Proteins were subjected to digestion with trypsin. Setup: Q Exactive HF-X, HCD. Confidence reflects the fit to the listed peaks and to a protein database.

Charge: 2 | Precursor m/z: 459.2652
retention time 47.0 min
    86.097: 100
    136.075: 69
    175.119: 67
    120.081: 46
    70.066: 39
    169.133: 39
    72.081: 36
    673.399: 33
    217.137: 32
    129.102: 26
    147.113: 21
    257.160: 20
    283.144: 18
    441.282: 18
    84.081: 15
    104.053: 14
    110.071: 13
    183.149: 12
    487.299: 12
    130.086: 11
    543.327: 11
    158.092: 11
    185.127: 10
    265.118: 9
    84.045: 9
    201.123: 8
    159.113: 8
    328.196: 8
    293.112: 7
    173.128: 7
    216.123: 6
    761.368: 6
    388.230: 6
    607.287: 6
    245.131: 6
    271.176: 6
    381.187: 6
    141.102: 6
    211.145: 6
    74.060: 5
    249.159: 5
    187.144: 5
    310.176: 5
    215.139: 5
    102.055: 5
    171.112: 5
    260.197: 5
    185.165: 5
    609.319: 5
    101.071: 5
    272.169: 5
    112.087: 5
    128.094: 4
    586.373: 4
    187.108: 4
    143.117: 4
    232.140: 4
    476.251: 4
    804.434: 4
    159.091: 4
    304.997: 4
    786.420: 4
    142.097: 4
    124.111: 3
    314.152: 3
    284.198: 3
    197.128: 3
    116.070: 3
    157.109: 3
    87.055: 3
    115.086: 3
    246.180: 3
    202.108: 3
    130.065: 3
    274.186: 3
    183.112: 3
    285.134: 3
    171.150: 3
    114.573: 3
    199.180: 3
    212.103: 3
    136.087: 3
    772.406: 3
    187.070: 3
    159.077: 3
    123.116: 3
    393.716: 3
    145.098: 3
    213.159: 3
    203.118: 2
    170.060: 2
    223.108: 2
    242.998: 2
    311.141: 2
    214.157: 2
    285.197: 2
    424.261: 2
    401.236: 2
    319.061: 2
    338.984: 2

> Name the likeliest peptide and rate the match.
LMSVVVNR, probability 95%

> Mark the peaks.
86.10 = immonium L/I; 175.12 = y1; 72.08 = immonium V; 673.40 = y6; 217.14 = a2; 104.05 = immonium M; 487.30 = y4; 158.09 = y1-17; 328.20 = y6-18(2+); 388.23 = y3; 245.13 = b2; 112.09 = immonium R-17; 586.37 = y5; 804.43 = y7; 314.15 = b3-18; 157.11 = y1-18; 87.06 = immonium N; 393.72 = y7-18(2+)

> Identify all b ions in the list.
b2.